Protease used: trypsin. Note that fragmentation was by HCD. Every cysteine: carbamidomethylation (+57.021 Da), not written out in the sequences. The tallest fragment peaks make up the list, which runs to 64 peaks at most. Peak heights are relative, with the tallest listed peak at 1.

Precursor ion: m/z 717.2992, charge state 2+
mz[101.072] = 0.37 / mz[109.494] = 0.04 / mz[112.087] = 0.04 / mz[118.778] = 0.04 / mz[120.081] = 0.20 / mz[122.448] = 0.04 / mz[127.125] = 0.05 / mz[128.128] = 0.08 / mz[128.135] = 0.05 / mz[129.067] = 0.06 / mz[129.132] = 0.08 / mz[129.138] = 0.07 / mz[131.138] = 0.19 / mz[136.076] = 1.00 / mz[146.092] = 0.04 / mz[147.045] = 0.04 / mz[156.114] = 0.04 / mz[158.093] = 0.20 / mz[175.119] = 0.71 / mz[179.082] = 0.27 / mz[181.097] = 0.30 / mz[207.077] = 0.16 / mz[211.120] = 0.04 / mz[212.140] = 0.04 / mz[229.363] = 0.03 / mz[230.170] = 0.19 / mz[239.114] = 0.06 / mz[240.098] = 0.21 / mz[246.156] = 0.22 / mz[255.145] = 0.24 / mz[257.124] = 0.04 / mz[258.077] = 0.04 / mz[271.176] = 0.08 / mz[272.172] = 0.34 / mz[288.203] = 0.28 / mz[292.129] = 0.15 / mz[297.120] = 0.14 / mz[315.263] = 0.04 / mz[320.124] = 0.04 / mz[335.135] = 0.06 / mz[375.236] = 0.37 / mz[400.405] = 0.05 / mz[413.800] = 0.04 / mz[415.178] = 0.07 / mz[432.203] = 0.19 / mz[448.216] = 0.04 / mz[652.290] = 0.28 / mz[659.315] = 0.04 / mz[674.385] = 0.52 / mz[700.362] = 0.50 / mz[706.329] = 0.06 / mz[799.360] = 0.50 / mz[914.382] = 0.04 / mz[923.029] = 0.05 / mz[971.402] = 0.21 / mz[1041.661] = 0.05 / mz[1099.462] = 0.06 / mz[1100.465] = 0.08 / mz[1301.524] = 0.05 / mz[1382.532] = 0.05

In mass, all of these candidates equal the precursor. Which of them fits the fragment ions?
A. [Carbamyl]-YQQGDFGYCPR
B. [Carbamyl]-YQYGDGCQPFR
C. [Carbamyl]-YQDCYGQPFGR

Option A. Looking at matched b and y ions, we get 10 for A, 4 for B and 4 for C.

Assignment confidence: 99%
Marked peaks:
  175.12 y1 +R
  272.17 y2 +P
  432.20 y3 +C
  652.29 y5 +GY
  799.36 y6 +F
  914.38 y7 +D
  971.40 y8 +G
  1099.46 y9 +Q
  207.08 b1 +[Carbamyl]-Y
  335.14 b2 +Q
  158.09 y1-NH3
  255.15 y2-NH3
  415.18 y3-NH3
  179.08 a1
  257.12 int QQ
  320.12 int GDF
  101.07 immonium Q
  112.09 immonium R-NH3
  120.08 immonium F
  136.08 immonium Y
  1100.47 y9 isotope